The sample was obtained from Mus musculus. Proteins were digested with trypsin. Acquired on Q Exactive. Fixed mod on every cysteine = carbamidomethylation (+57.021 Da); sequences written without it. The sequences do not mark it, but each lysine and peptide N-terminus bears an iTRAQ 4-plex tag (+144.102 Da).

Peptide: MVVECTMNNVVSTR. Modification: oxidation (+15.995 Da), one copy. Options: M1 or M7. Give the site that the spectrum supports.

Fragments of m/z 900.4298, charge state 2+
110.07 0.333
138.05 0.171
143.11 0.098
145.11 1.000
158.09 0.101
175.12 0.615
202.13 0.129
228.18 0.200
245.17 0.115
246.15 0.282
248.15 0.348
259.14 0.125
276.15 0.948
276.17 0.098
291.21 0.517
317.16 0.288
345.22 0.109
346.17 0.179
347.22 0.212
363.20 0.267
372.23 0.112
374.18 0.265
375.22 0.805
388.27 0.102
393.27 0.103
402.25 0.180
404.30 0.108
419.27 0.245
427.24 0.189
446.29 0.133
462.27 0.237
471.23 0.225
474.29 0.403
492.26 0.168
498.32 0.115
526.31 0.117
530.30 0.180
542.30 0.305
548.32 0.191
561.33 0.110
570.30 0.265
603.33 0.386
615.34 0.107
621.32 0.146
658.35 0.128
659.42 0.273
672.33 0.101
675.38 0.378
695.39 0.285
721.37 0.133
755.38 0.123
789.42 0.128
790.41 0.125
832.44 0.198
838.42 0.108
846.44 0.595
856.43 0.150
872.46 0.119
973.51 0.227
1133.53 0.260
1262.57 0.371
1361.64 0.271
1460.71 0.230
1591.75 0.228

The answer is M7, corresponding to MVVECTM(ox)NNVVSTR. Take b1 at 276.15, b2 at 375.22 and b3 at 474.29: this evidence fits M7 and not M1.

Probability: 0.99
Ions assigned: {"y1": 175.12, "y2": 276.17, "y3": 363.20, "y4": 462.27, "y5": 561.33, "y6": 675.38, "y7": 789.42, "b1": 276.15, "b2": 375.22, "b3": 474.29, "b4": 603.33, "y1-NH3": 158.09, "y2-NH3": 259.14, "y3-NH3": 346.17, "y6-NH3": 658.35, "y8-CH4SO": 872.46, "y9-CH4SO": 973.51, "y10-CH4SO": 1133.53, "y11-CH4SO": 1262.57, "y12-CH4SO": 1361.64, "y13-CH4SO": 1460.71, "a1": 248.15, "a2": 347.22, "a3": 446.29, "tag ion": 145.11}